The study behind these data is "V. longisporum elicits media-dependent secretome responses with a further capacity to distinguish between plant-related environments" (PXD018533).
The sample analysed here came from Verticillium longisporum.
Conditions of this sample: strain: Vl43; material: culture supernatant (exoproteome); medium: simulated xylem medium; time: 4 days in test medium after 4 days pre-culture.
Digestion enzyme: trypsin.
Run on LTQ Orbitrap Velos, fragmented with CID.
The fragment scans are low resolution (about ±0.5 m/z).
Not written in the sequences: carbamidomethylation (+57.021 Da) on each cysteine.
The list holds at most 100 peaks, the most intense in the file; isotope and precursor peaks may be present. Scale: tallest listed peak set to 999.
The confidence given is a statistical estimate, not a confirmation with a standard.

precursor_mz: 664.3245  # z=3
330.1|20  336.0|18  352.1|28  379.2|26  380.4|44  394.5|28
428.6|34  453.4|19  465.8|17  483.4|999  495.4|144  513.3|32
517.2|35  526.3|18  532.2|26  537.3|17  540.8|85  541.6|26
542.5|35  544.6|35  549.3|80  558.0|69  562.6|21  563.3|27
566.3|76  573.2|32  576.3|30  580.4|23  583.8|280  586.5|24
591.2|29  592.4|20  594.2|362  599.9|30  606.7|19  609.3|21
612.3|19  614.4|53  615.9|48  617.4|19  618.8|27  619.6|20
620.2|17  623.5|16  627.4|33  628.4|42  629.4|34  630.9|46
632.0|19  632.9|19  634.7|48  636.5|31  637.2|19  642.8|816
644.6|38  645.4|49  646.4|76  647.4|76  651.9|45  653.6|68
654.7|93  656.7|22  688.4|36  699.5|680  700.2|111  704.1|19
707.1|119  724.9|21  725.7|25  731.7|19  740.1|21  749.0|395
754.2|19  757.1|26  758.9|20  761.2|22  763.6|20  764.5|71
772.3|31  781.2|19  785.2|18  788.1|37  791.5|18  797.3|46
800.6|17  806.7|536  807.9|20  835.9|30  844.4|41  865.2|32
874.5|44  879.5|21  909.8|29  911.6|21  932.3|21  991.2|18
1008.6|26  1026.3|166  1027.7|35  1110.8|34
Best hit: [Gln->pyro-Glu]-QMHDVLGFDGVRPAYFR
Confidence: high
Modifications: cyclisation to pyroglutamate on the N-terminus; Calculated mass: 1989.9520 Da; Error: -0.1 ppm; Cleavages seen: 8 of 16; Neutral mass: 1989.952 Da
Peak annotations: 483.4: y8++, 642.8: y11++, 699.5: y12++, 806.7: y14++, 749.0: y13++, 594.2: b5, 583.8: y15+++, 1026.3: b9, 495.4: b4, 707.1: b6, 540.8: y9++, 764.5: b7, 911.6: b8